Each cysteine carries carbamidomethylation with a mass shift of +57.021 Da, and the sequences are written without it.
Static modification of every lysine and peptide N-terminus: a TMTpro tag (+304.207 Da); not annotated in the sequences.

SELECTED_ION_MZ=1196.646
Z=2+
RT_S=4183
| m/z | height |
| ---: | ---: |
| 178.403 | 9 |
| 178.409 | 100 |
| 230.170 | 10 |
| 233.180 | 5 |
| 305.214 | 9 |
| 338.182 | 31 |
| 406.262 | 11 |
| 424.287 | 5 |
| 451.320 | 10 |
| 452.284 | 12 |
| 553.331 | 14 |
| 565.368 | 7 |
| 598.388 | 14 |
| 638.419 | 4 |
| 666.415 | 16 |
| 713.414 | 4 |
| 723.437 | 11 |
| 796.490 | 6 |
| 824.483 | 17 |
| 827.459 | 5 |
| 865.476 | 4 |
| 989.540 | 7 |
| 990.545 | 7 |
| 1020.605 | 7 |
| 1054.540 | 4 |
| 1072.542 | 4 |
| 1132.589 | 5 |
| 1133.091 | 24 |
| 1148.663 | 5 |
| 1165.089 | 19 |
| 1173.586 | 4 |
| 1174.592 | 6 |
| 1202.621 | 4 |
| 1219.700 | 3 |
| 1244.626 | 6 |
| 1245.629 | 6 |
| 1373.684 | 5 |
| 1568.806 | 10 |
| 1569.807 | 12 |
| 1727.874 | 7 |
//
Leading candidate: TFIGTPVQATNMNDFK [confident]
PTMs: only the fixed ones | Monoisotopic mass: 2391.2754 Da | Cleavages seen: 13 of 15 | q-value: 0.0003 | Protein's organism: Homo sapiens | Peptide ends: one end was not made by the enzyme
Assignments: 305.214 intact tag, 406.262 b1+, 451.320 y1+, 553.331 b2+, 598.388 y2+, 638.419 a3+, 666.415 b3+, 713.414 y3+, 723.437 b4+, 796.490 a5+, 824.483 b5+, 827.459 y4+, 1020.605 b7+, 1054.540 y6-H2O+, 1072.542 y6+, 1148.663 b8+, 1173.586 y7+, 1174.592 y7+ 13C, 1219.700 b9+, 1244.626 y8+, 1245.629 y8+ 13C, 1568.806 y11+, 1569.807 y11+ 13C

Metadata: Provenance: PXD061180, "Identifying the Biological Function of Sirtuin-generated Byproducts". Sample species: Homo sapiens. Conditions of this sample: strain: HCT116; material: cell lysate; extract: soluble fraction after 48-58 °C heat gradient; multiplexed treatments: water control, O-acetyl-ADP-ribose, ADP-ribose, nicotinamide, NAD, AMP (1 mM each). The enzyme used for digestion was trypsin. Measured on Orbitrap Fusion Lumos (HCD).